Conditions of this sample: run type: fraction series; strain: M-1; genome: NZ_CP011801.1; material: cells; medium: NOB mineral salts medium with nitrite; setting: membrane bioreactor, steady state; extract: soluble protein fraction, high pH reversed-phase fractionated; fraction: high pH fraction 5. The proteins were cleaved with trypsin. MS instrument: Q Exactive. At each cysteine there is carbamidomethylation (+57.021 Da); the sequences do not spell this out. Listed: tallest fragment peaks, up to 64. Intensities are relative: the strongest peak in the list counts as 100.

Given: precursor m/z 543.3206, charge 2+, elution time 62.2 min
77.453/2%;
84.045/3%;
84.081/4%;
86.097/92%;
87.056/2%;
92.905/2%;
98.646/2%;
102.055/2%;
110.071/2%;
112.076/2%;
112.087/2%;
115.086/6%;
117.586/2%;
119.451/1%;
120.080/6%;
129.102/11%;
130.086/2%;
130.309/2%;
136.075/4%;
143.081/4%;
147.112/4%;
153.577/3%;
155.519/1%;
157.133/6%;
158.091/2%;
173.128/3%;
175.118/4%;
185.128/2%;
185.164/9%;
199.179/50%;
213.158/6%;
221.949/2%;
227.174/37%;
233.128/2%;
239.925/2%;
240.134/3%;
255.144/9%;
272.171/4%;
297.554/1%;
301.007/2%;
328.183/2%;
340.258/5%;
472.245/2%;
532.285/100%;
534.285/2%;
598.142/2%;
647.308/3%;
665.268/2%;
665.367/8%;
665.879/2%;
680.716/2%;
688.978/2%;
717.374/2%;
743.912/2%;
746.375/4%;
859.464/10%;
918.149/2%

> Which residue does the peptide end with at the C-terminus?
R (arginine).

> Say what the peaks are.
175.118 = y1; 272.171 = y2; 532.285 = y4; 647.308 = y5; 746.375 = y6; 859.464 = y7; 227.174 = b2; 340.258 = b3; 158.091 = y1-NH3; 255.144 = y2-NH3; 199.179 = a2; 185.164 = internal LV-CO; 213.158 = internal LV; 328.183 = internal LVD; 86.097 = L/I immonium; 112.087 = R-NH3 immonium; 136.075 = Y immonium

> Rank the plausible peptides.
LLLVDPYPR (confidence 0.99)

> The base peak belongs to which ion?
The peak at m/z 532.285 is assigned to y4, which represents the last 4 residues (PYPR), charge 1+.

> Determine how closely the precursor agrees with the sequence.
The error is -1.3 ppm relative to the theoretical m/z of 543.3213.